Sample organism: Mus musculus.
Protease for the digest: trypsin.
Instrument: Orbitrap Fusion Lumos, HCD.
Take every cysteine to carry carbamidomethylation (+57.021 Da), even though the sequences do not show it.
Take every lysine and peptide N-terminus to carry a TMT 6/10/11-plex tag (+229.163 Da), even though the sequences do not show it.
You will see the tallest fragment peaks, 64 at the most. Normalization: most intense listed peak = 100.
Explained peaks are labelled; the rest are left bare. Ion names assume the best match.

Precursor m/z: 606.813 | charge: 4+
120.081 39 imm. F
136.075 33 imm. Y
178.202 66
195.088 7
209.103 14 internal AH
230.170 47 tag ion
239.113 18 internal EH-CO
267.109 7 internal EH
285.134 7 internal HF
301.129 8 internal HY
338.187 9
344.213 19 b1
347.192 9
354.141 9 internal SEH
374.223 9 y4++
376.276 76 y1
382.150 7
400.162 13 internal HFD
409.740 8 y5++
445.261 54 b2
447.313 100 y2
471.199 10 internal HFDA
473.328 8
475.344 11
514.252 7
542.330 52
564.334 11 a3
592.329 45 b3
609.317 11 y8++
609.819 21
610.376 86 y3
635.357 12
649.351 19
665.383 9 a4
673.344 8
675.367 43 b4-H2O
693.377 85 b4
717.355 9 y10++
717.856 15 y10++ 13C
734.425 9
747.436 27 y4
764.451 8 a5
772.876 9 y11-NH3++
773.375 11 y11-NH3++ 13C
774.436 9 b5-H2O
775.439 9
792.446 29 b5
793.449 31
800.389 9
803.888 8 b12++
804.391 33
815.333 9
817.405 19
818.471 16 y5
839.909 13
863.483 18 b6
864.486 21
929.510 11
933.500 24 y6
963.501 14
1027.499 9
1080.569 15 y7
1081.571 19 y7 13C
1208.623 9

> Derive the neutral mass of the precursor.
2423.223 Da. Working: subtract the proton mass 1.00728 from the m/z, then multiply by 4.

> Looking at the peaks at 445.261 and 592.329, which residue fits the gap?
The match is phenylalanine (F): gap 147.068, residue mass 147.068.

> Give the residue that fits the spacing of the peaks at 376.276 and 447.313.
The interval measures 71.037 and matches alanine (A), residue mass 71.037.

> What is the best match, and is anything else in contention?
NTFTVAQSEHFDAHYAK 0.99